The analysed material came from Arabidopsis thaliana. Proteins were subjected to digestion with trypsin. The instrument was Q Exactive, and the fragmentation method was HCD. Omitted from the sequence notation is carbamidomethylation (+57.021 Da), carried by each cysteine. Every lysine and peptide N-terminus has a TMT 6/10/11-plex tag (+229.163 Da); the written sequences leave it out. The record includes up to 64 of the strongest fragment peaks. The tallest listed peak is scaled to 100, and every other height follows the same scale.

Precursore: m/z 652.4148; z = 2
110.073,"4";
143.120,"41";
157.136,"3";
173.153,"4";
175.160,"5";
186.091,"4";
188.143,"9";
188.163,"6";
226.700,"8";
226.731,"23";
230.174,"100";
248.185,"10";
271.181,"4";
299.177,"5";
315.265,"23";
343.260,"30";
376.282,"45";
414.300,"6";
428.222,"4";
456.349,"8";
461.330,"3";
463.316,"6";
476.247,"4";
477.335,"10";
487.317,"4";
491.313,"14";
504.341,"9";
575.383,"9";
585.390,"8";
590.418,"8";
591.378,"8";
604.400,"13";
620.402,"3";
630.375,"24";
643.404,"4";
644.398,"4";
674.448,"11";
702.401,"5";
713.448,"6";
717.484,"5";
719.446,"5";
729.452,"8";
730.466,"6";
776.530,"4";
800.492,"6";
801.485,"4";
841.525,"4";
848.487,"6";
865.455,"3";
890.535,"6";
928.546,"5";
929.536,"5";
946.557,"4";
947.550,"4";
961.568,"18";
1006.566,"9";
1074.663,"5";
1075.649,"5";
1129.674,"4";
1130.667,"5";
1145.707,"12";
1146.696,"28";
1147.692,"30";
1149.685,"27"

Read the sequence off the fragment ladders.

The neutral mass is 1302.815 Da for the 2+ precursor at m/z 652.4148.

y series from the C-terminal end, starting value H2O + H+ (19.018):
y1 376.282: +357.264 = K(+229.16)
y2 504.341: +128.059 = Q
y3 575.383: +71.042 = A
y4 674.448: +99.065 = V
y6 890.535: +216.087 = a mass that would fit D + T, or E + S
y7 961.568: +71.033 = A
End of the y ladder to MH+: 342.25 = L/I with the terminal +229.16

Series: b; read from: N-terminus; start: a proton (1.007):
b1 343.260: +342.253 = L/I with the terminal +229.16
b2 414.300: +71.040 = A
b4 630.375: +216.075 = a mass that would fit D + T, or E + S
b5 729.452: +99.077 = V
b6 800.492: +71.040 = A
b7 928.546: +128.054 = Q
(MH+ - H2O) less the final b ion: 357.27 = K(+229.16)

Partial sequence: LA[gap 216.075]VAQK. L is written for L/I.

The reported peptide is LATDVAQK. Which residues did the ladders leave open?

216.075 Da is TD, whose residues add up to 216.075.
Peptide mass: 1302.791 Da (calculated).

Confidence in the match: almost certain
What each peak is: [(230.174, "intact tag"), (299.177, "int. VAQ"), (315.265, "a1"), (343.260, "b1"), (376.282, "y1"), (414.300, "b2"), (487.317, "y2-NH3"), (504.341, "y2"), (575.383, "y3"), (630.375, "b4"), (643.404, "parent-H2O²⁺"), (674.448, "y4"), (729.452, "b5"), (730.466, "b5 iso1"), (800.492, "b6"), (801.485, "b6 iso1"), (890.535, "y6"), (928.546, "b7"), (929.536, "b7 iso1"), (961.568, "y7")]